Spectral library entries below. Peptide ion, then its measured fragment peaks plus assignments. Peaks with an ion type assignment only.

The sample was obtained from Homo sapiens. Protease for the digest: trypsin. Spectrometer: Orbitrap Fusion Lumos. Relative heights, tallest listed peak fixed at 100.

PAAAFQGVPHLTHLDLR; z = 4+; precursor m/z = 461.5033
169.097 <22> "b2"
175.119 <14> "y1"
235.119 <60> "int. PH"
240.135 <20> "b3"
251.151 <11> "int. HL"
288.203 <100> "y2"
311.172 <27> "b4"
367.877 <14> "y9 3+"
403.234 <11> "y3"
430.246 <10> "a5"
434.251 <8> "y7 2+"
458.240 <22> "b5"
502.785 <28> "y8 2+"
551.315 <52> "y9 2+"
629.353 <22> "y11 2+"
643.326 <25> "b7"
653.375 <14> "y5"
684.881 <8> "y12-NH3 2+"
754.423 <57> "y6"
867.511 <51> "y7"
1004.567 <10> "y8"
Estimated confidence: secure, 99%